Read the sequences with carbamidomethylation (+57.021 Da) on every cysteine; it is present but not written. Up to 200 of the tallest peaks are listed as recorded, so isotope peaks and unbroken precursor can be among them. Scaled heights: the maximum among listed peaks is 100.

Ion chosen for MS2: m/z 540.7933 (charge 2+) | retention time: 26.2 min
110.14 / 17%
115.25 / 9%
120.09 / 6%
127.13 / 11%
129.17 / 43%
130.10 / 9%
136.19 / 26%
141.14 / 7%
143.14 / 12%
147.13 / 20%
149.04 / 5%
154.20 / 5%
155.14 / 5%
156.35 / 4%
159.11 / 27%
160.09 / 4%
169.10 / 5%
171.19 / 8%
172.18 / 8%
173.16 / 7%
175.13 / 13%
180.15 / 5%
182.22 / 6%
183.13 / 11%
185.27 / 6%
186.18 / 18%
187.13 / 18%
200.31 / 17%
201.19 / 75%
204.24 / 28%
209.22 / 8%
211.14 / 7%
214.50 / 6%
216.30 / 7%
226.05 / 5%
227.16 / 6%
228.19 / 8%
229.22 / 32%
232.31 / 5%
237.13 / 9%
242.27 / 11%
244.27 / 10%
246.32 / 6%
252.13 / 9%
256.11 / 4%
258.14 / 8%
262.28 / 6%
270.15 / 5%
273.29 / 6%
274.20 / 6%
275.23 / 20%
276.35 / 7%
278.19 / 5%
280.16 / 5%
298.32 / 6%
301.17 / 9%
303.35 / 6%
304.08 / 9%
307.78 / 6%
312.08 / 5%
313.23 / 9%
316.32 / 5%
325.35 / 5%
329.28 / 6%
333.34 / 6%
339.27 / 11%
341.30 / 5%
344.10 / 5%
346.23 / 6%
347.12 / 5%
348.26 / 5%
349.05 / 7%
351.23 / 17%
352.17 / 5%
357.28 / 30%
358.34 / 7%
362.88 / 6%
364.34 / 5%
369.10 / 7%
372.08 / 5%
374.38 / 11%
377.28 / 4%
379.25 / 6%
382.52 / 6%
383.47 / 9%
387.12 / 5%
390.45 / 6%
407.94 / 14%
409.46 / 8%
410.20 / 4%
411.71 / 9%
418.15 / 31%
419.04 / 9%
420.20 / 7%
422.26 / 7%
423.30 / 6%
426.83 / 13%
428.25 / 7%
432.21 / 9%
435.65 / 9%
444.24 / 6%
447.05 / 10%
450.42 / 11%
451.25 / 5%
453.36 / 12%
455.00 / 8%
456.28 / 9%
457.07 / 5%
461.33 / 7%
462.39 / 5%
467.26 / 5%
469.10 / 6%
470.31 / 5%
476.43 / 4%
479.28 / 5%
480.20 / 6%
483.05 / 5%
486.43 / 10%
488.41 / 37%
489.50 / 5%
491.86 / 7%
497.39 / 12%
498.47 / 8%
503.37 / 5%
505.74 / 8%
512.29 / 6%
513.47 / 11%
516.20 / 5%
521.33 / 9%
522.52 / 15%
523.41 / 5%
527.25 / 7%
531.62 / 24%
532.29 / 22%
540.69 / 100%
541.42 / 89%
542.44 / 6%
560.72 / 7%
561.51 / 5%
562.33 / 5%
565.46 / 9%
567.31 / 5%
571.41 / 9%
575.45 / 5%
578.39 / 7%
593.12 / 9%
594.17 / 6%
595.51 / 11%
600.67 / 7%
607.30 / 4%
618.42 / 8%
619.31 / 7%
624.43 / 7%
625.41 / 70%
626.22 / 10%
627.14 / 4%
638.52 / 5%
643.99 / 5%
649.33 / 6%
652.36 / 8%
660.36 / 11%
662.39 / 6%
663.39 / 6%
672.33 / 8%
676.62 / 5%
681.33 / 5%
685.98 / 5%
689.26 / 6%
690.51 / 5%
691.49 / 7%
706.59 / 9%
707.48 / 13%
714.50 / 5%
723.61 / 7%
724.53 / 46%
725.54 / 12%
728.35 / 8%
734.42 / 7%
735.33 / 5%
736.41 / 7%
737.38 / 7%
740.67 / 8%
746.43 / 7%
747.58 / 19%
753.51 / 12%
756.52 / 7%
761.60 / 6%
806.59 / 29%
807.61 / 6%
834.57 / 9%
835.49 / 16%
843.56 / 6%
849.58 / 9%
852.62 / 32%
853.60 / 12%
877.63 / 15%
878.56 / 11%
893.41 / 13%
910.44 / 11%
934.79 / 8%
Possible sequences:
  DLQVHNVAGK (secure)
Formula: C46H77N15O15 | Theoretical neutral mass: 1079.5724 Da | Explained intensity: 30% | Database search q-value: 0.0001 | Protein match: FAD-dependent oxidoreductase 2 FAD-binding domain-containing protein (DR_A0238, Q9RYS0) | Protein's organism: Deinococcus radiodurans
Ions assigned: 110.14 H immonium; 129.17 y(1)-H2O; 147.13 y(1); 186.18 y(2)-H2O; 201.19 a(2); 204.24 y(2); 229.22 b(2); 275.23 y(3); 329.28 a(3); 339.27 b(3)-H2O; 357.28 b(3); 358.34 b(3) 13C; 374.38 y(4); 456.28 b(4); 488.41 y(5); 489.50 y(5) 13C; 531.62 precursor-H2O^2; 575.45 b(5)-H2O; 625.41 y(6); 626.22 y(6) 13C; 690.51 b(6)-NH3; 707.48 b(6); 724.53 y(7); 725.54 y(7) 13C; 806.59 b(7); 807.61 b(7) 13C; 852.62 y(8); 853.60 y(8) 13C; 877.63 b(8)

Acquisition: Peptides were generated by digestion with trypsin. Fragmentation used: HCD. Fragment masses are of low resolution, good to about 0.5 m/z.